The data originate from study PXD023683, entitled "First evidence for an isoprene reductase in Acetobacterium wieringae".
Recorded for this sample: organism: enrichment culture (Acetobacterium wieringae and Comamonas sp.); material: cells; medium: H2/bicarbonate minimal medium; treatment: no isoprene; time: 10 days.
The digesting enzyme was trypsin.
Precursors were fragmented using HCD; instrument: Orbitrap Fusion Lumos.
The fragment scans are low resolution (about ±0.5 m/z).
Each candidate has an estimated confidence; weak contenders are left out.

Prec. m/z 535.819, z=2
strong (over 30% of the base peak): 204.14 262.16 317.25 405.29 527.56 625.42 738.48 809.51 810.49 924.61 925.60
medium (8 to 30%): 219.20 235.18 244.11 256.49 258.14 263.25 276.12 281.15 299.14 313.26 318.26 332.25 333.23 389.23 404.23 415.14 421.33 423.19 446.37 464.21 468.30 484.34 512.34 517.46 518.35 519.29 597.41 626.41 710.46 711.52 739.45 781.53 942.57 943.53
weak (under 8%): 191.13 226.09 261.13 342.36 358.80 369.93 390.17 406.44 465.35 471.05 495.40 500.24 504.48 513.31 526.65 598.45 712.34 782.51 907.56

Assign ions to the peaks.
y(2) +DK 262.16
y(3) +A 333.23
y(4) +L 446.37
b(4) 512.34
b(5) +I 625.42
b(5)++ 313.26
b(6) +L 738.48
b(7) +A 809.51
b(7)++ 405.29
b(8) +D 924.61
b(4)-NH3 495.40
b(8)-NH3 907.56
a(4) 484.34
a(5) 597.41
a(6) 710.46
a(7) 781.53
b(4) M+1 513.31
b(5) M+1 626.41
b(6) M+1 739.45
b(7) M+1 810.49
b(8) M+1 925.60

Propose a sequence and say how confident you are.
RVQQILADK
Confidence: 99%